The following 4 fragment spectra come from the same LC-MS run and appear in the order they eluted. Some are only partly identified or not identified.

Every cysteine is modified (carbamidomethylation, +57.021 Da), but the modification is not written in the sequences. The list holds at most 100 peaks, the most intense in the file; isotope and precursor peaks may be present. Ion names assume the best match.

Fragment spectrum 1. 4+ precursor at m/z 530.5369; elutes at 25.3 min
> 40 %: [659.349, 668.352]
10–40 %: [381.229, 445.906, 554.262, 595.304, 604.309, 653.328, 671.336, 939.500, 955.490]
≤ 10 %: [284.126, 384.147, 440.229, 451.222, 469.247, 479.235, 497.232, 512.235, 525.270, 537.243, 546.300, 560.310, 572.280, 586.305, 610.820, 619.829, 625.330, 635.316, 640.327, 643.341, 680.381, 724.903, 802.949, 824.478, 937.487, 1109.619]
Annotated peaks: no assignments
Shortlist: no peptide assigned

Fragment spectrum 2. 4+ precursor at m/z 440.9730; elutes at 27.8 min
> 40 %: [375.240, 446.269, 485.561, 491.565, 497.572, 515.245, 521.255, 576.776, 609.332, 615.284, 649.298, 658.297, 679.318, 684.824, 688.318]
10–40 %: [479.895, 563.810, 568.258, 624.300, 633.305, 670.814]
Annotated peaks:
375.240,y3
446.269,y4
497.572,y12+++
521.255,y13+++
563.810,y9++
568.258,b10-NH3++
576.776,b10++
609.332,y5
649.298,b11-H2O++
658.297,b11++
684.824,b12-H2O++
688.318,y11-H2O++
Shortlist:
  AKAPENFRVDYAISR with an aluminium ion in place of three protons (+23.958 Da) (unlocalised) [uncertain]

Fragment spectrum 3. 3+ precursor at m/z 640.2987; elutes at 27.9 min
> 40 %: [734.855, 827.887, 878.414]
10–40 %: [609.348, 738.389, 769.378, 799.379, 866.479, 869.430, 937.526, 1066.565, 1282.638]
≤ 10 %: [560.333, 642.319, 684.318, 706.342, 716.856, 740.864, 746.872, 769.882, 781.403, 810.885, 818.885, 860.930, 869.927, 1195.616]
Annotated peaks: no assignments
Shortlist: unassigned

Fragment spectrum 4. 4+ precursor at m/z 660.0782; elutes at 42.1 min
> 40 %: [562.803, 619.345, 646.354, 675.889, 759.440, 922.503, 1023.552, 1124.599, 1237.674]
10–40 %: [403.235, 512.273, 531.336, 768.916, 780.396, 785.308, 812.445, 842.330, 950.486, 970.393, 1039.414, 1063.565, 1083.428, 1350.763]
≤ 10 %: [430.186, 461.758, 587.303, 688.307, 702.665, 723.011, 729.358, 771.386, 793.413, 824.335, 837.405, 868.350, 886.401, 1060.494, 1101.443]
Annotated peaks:
403.235,y3
461.758,y7++
512.273,y8++
562.803,y9++
619.345,y10++
646.354,y5
675.889,y11++
759.440,y6
785.308,b7
812.445,y13++
868.350,b8-H2O
922.503,y7
1023.552,y8
1083.428,b10-H2O
1101.443,b10
1124.599,y9
1237.674,y10
1350.763,y11
Shortlist:
  FSLPSDNTQSWLLTTYLDKDLR and an aluminium ion in place of three protons (+23.958 Da), position not fixed by the fragments [probable]

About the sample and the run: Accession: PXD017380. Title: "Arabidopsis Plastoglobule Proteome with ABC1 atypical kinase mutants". The origin of the sample is Arabidopsis thaliana. Recorded for this sample: strain: Col-0; time: 2.5 weeks growth; medium: soil, 16 hour photoperiod. Digestion protease: trypsin. Instrument | Q Exactive.